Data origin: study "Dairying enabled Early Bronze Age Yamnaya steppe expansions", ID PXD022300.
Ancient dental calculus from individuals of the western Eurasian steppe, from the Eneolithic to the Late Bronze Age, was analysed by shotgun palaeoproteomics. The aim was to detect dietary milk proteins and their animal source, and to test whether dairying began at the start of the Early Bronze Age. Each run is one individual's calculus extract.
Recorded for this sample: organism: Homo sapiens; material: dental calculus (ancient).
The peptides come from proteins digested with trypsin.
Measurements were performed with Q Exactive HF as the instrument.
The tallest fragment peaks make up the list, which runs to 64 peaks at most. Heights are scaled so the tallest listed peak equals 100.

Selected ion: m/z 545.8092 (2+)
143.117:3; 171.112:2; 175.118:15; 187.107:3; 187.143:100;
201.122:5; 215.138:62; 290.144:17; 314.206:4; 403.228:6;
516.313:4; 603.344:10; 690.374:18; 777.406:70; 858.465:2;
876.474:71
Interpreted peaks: 175.118 = y1 +R, 290.144 = y2 +D, 403.228 = y3 +I, 516.313 = y4 +L, 603.344 = y5 +S, 690.374 = y6 +S, 777.406 = y7 +S, 876.474 = y8 +V, 215.138 = b2 +TL, 314.206 = b3 +V, 858.465 = y8-H2O, 187.143 = a2, 187.107 = int(VS), 201.122 = int(SL)
Top candidate: TLVSSSLIDR [99%]
Mods: none | Precursor error: +0.8 ppm | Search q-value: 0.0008 | Order not shown by the fragments: T1-L2